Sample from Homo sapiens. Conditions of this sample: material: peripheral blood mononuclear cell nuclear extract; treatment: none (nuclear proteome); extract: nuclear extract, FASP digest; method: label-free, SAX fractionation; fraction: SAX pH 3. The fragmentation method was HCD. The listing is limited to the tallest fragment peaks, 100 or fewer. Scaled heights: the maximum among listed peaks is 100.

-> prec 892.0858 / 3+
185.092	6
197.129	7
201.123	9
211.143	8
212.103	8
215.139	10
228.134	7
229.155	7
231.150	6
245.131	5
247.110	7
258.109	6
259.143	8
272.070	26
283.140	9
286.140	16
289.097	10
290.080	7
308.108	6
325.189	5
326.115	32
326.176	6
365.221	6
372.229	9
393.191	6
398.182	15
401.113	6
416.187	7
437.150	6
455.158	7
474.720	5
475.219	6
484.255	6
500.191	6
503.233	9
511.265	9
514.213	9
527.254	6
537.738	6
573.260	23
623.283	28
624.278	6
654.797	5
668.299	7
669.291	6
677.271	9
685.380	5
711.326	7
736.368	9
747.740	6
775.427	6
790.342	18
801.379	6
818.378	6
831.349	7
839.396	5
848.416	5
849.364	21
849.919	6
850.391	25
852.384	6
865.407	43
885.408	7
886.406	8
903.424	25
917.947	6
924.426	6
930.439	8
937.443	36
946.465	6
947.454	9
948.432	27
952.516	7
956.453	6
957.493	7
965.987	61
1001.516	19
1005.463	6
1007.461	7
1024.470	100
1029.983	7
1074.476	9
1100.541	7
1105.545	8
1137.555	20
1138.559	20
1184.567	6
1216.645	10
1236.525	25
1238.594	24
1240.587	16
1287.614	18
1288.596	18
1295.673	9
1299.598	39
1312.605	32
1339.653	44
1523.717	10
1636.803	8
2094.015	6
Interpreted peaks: 228.134 (int. AVG), 289.097 (int. GC[Carbamidomethyl]A), 393.191 (y3), 475.219 (int. LTEM), 514.213 (b5), 623.283 (y5), 677.271 (b6), 736.368 (y6), 831.349 (b8-H2O), 849.364 (b8), 886.406 (precursor-NH3³⁺), 937.443 (y8), 948.432 (b9), 1005.463 (b10), 1007.461 (y9-NH3), 1024.470 (y9), 1137.555 (y10), 1138.559 (y10 iso1), 1236.525 (b12), 1238.594 (y11), 1339.653 (y12)
Suggested sequence: PAETDYTAVGC[Carbamidomethyl]AVTTISSNLTEMSR, 99%
Modifications: carbamidomethylation on C11 | Elemental formula: C110H180N30O43S2 | Calculated mass: 2673.2262 Da | Precursor mass error: +3.5 ppm | Intensity explained: 33% | Bond coverage: 14 of 24 | From protein: Talin-1 (TLN1, Q9Y490) | Organism: Homo sapiens | Precursor neutral mass: 2673.236 Da